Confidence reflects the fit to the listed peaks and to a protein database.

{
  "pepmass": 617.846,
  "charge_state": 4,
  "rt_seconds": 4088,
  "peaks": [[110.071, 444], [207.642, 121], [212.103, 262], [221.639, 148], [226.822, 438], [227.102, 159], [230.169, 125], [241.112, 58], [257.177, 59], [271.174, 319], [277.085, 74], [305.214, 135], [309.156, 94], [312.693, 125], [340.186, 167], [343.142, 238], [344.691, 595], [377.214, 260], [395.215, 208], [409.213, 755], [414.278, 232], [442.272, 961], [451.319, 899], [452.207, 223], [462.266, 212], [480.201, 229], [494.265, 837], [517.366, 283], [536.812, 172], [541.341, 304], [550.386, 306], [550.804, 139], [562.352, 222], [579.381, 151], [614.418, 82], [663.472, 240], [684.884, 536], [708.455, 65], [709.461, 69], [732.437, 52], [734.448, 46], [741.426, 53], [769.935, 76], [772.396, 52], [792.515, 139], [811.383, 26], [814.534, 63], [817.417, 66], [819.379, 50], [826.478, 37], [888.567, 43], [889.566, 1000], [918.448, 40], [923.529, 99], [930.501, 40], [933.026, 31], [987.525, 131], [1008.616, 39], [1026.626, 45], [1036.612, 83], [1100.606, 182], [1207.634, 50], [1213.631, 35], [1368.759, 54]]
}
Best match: [TMTpro]-HVM[Oxidation]ELGIPNMHPELVK[TMTpro] (99%)
Modifications: a TMTpro tag on the N-terminus, oxidation on M3 and a TMTpro tag on K16
Formula: C98[13C]14H184N24[15N]4O29S2
Monoisotopic mass: 2467.3577 Da
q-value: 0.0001
Source protein: Ribonuclease Y 1 (rny1, Q6MNQ3)
Location: 307-322
Protein's organism: Bdellovibrio bacteriovorus
Observed mass: 2467.355 Da
Fragment ions:
  110.071 imm. H
  212.103 internal-PN
  221.639 b1^2
  227.102 internal-PE
  271.174 b2^2
  277.085 internal-M[Oxidation]E
  305.214 cleaved tag
  340.186 internal-PEL
  343.142 internal-PNM
  344.691 b3^2
  409.213 b4^2
  414.278 a1
  442.272 b1
  451.319 y1
  480.201 internal-PNMH
  494.265 b6^2
  541.341 b2
  550.386 y2
  550.804 b7^2
  663.472 y3
  684.884 y9^2
  741.426 y10^2
  769.935 y11^2
  792.515 y4
  817.417 b4
  826.478 y12^2
  889.566 y5
  923.529 b6-CH4SO
  930.501 b5
  987.525 b6
  1008.616 y6-H2O
  1026.626 y6
  1036.612 b7-CH4SO
  1100.606 b7
  1368.759 y9

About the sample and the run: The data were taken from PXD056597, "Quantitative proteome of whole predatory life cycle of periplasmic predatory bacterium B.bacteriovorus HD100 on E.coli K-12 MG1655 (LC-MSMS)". Taxonomy: Bdellovibrio bacteriovorus HD100. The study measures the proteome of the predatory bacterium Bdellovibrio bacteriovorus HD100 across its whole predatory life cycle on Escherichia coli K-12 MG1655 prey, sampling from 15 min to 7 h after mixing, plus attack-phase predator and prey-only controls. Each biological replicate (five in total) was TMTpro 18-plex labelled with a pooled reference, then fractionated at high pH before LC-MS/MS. Protease: trypsin. Instrument of acquisition: Orbitrap Fusion Lumos.